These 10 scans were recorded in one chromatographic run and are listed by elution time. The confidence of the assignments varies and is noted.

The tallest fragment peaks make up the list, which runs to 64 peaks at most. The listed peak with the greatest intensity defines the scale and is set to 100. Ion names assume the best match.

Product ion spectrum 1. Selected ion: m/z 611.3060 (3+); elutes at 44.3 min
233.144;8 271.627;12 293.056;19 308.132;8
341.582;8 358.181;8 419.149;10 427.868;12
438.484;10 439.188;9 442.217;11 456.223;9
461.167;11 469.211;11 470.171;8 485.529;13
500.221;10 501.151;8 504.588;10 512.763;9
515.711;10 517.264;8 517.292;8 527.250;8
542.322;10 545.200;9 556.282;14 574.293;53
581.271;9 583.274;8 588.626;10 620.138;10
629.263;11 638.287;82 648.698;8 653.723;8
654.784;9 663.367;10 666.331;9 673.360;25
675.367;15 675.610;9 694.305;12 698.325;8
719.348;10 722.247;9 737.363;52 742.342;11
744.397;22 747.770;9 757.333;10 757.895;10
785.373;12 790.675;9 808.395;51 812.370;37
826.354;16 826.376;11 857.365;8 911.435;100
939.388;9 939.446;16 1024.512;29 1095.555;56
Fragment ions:
b10++: 456.223
b5+: 500.221
b11++: 512.763
y6-CH4SO+: 574.293
y5+: 581.271
y6+: 638.287
y7-CH4SO+: 673.360
y7-H2O+: 719.348
y7+: 737.363
y8-CH4SO+: 744.397
y8+: 808.395
b9+: 812.370
b10+: 911.435
b11+: 1024.512
b12+: 1095.555
First choice: SAGFHPSGAVLAVGTM[Oxidation]TGR - strong
Elemental formula: C78H126N24O25S; Precursor mass error: -4.6 ppm; Explained intensity: 52%; Bond coverage: 7 of 18; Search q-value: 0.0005; Order not fixed by the main ion series: S1-H5, P6-A9, T15-R19

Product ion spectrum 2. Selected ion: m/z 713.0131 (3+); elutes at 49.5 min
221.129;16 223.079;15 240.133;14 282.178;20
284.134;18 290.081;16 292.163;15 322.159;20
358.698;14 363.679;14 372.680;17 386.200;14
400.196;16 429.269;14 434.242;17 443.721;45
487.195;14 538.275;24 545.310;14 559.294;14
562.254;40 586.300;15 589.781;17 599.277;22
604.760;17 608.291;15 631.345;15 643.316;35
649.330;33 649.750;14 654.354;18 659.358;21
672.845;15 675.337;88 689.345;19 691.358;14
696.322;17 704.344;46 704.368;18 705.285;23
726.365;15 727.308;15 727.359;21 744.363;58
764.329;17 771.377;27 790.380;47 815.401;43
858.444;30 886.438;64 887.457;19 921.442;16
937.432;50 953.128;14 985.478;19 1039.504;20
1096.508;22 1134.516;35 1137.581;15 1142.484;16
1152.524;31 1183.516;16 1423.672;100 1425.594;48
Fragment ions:
b7++: 322.159
b8-H2O++: 363.679
b8++: 372.680
int ISNA: 386.200
b10++: 443.721
y5+: 562.254
y19+++: 608.291
b7+: 643.316
y6+: 675.337
b8-H2O+: 726.365
b8+: 744.363
y7+: 790.380
b9+: 815.401
a10+: 858.444
b10+: 886.438
y8+: 937.432
y11-H2O+: 1134.516
y11+: 1152.524
First choice: RGTGGVDTAAVGGTFDISNADR - strong
Elemental formula: C87H141N29O34; Precursor mass error: -1.0 ppm; Explained intensity: 41%; Bond coverage: 10 of 21; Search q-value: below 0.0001; Order not fixed by the main ion series: R1-T3, G4-D7, G12-T14, S18-R22

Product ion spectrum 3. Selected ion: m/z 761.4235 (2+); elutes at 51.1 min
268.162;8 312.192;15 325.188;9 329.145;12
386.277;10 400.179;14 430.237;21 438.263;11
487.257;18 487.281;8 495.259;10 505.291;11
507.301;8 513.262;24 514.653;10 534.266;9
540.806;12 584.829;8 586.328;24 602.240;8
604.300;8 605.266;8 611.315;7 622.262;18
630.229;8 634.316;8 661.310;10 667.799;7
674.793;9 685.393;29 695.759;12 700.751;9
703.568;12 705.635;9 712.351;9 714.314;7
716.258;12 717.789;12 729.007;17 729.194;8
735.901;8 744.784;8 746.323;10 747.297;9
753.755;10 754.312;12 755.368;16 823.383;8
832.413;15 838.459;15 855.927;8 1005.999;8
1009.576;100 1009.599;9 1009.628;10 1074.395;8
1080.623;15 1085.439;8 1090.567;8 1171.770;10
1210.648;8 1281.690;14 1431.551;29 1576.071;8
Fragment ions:
int QAE: 329.145
int QAEA: 400.179
y4+: 430.237
y5+: 487.257
b5-H2O+: 495.259
y10++: 505.291
b5+: 513.262
y11++: 540.806
y6+: 586.328
y7+: 685.393
y10+: 1009.576
y11+: 1080.623
First choice: LQAEAPNIVVGTPGR - strong
Elemental formula: C66H112N20O21; Precursor mass error: +0.9 ppm; Explained intensity: 35%; Bond coverage: 6 of 14; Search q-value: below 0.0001; Order not fixed by the main ion series: L1-E4, P6-I8, T12-R15

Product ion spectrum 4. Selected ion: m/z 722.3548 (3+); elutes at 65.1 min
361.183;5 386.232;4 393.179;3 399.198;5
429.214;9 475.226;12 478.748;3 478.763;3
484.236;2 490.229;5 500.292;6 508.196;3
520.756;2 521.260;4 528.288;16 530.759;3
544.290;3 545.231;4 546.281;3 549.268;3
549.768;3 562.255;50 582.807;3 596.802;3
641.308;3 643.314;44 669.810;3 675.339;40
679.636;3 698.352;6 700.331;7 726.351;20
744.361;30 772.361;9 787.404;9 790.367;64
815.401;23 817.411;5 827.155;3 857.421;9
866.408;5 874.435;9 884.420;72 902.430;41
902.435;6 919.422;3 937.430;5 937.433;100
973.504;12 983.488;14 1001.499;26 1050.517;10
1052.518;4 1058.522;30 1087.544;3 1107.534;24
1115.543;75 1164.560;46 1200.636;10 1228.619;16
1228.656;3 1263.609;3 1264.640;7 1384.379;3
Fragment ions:
y3+: 361.183
b9-H2O++: 399.198
b5+: 429.214
y4+: 475.226
a6+: 500.292
b12-H2O++: 520.756
b6+: 528.288
y5-NH3+: 545.231
b13-H2O++: 549.268
b13-NH3++: 549.768
y5+: 562.255
b7+: 643.314
y6+: 675.339
b8-H2O+: 726.351
b8+: 744.361
y7-H2O+: 772.361
a9+: 787.404
y7+: 790.367
b9+: 815.401
a10+: 874.435
b10-H2O+: 884.420
b10+: 902.435
y8-H2O+: 919.422
y8+: 937.433
a11+: 973.504
b11-H2O+: 983.488
b11+: 1001.499
y9+: 1050.517
b12+: 1058.522
a13+: 1087.544
y10+: 1107.534
b13+: 1115.543
y11+: 1164.560
a14+: 1200.636
b14+: 1228.619
First choice: RGTGGVDTASVGGIFDISNADR - very strong
Elemental formula: C89H145N29O34; Precursor mass error: -3.8 ppm; Explained intensity: 85%; Bond coverage: 15 of 21; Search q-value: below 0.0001; Order not fixed by the main ion series: R1-G5, A20-R22

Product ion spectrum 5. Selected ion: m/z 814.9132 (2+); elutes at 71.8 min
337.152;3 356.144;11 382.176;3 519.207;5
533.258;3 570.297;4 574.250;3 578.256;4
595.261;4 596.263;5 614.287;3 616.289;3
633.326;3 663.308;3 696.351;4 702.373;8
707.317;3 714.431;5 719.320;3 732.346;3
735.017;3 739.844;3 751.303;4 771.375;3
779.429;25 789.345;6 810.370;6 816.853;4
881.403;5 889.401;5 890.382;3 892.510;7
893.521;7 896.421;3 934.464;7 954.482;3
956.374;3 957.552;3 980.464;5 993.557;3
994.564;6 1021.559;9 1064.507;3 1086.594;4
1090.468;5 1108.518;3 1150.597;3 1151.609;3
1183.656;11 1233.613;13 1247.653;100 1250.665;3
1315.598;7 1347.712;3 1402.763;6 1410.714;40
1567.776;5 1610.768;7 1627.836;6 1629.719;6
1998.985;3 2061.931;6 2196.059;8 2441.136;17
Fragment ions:
int PEE: 356.144
b3+: 382.176
int YPEE: 519.207
y7+: 779.429
y8+: 892.510
y8+ isotope: 893.521
y9-CH4SO+: 957.552
y9+: 1021.559
y10-CH4SO+: 1086.594
y10+: 1150.597
y10+ isotope: 1151.609
y11-CH4SO+: 1183.656
y11+: 1247.653
y12+: 1410.714
First choice: AFYPEEISSM[Oxidation]VLVK - strong
Elemental formula: C75H117N15O23S; Precursor mass error: -3.0 ppm; Explained intensity: 50%; Bond coverage: 6 of 13; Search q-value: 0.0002; Order not fixed by the main ion series: A1-F2, S8-K14

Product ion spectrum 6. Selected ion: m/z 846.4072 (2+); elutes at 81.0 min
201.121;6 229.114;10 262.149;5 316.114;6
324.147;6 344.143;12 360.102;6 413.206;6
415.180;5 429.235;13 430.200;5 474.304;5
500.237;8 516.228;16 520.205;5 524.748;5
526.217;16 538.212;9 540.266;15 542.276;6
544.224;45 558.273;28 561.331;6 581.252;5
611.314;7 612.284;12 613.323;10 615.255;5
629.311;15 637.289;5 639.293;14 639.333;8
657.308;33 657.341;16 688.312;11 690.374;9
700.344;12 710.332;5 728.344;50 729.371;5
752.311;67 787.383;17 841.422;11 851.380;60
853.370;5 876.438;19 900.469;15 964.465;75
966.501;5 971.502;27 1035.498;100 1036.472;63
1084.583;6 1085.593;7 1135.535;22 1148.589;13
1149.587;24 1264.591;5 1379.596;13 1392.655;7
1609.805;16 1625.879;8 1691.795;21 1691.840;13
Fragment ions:
a2+: 201.121
b2+: 229.114
int ADE: 316.114
b4+: 415.180
a5+: 516.228
y4-H2O+: 520.205
b5-H2O+: 526.217
y4+: 538.212
b5+: 544.224
a6+: 629.311
y5+: 637.289
b6-H2O+: 639.293
b6+: 657.308
y12-NH3++: 688.312
b7-H2O+: 710.332
b7+: 728.344
y6+: 752.311
y7-CH4SO+: 787.383
b8+: 841.422
y7+: 851.380
y8-CH4SO+: 900.469
y8+: 964.465
y9-CH4SO+: 971.502
y9+: 1035.498
y10-CH4SO+: 1084.583
y10-CH4SO+ isotope: 1085.593
y10+: 1148.589
y12+: 1392.655
p+: 1691.795
First choice: DLADELALVDVM[Oxidation]EDK - very strong
Elemental formula: C71H118N16O29S; Precursor mass error: +1.6 ppm; Explained intensity: 62%; Bond coverage: 10 of 14; Order not fixed by the main ion series: D1-L2, M12-K15
Further peaks fit a co-eluting peptide: TLVDEVC[Carbamidomethyl]ADESVLSR, 2+, precursor 846.91. Ions: y2+ 262.149, b4+ 429.235, y4+ 474.304, b5+ 558.273, y5+ 561.331, b6+ 657.341, y6+ 690.374, y8+ 876.438, y9+ 1036.472, y10+ 1135.535

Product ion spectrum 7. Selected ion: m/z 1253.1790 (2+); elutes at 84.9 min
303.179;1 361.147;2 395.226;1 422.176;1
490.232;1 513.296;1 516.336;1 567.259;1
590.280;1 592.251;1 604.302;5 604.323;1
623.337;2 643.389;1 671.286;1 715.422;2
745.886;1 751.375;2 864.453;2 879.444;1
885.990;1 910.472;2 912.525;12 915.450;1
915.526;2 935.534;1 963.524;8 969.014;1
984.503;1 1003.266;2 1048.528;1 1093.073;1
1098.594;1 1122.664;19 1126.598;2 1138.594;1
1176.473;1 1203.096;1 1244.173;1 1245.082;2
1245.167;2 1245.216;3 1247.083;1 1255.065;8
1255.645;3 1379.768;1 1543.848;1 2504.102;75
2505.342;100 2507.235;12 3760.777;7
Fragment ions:
y2+: 303.179
b5+: 604.302
y5+: 643.389
b6+: 751.375
b7+: 864.453
y8+: 912.525
a8+: 935.534
b8+: 963.524
a9+: 1098.594
y10+: 1122.664
b9+: 1126.598
p-H2O++: 1244.173
y12+: 1379.768
p+: 2505.342
First choice: LAQQYFLVYQEPIPTAQLVQR - strong
Elemental formula: C117H181N29O32; Precursor mass error: +0.3 ppm; Explained intensity: 51%; Bond coverage: 9 of 20; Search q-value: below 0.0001; Order not fixed by the main ion series: L1-Y5, Q10-E11, P12-I13, P14-A16, Q17-V19, Q20-R21

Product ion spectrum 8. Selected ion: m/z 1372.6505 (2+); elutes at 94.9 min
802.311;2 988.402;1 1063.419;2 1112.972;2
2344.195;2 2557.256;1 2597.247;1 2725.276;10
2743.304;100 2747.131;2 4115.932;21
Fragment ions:
b8+: 802.311
b11+: 1063.419
First choice: DATNVGDEGGFAPNILEDNEALELLK - weak

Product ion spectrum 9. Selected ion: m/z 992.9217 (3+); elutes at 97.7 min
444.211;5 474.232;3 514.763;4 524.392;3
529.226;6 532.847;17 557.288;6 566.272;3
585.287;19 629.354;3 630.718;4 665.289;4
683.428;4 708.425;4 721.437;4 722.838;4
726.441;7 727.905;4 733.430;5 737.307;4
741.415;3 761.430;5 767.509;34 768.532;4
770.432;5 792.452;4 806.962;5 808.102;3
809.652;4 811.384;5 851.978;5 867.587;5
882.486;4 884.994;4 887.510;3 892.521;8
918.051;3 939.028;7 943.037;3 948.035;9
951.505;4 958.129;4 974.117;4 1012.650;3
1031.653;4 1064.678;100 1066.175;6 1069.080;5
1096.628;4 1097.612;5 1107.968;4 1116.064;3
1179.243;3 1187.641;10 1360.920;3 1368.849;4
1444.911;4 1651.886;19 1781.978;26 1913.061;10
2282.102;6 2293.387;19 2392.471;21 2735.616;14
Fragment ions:
y10++: 532.847
a6+: 557.288
b6+: 585.287
y13++: 683.428
b14-NH3++: 741.415
y7+: 767.509
b18-H2O++: 948.035
y10+: 1064.678
b21-H2O++: 1096.628
b11+: 1187.641
b17-H2O+: 1781.978
b18+: 1913.061
y21+: 2293.387
y22+: 2392.471
First choice: IEADGVVYALRPLTLSTLPTVPLVIVAR - weak

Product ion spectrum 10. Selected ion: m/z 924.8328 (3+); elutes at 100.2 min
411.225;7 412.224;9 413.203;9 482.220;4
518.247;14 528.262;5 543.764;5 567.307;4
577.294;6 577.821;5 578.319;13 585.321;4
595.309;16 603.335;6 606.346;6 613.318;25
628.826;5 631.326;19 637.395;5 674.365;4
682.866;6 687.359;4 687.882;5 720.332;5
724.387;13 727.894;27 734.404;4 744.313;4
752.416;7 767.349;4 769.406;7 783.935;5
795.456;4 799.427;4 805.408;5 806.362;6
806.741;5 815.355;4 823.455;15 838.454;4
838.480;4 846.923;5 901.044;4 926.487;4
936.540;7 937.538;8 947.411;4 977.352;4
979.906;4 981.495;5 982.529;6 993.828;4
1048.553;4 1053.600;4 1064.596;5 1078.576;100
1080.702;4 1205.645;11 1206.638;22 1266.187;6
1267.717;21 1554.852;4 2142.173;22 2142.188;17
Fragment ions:
int PVVD: 411.225
b4-H2O+: 413.203
b5+: 518.247
y11-NH3++: 595.309
a6+: 603.335
b6-H2O+: 613.318
b6+: 631.326
int PVVDLI: 637.395
y6+: 724.387
y10+: 1078.576
y11+: 1206.638
b12+: 1267.717
y20+: 2142.173
First choice: EISTSLPVVDLIDAIQPGSISYDLVK - weak

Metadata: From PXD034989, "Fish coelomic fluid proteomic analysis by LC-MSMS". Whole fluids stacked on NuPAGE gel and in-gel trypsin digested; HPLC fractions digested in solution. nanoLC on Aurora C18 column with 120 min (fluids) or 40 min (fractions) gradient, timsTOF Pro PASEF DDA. The protease used was trypsin. Measured on timsTOF Pro.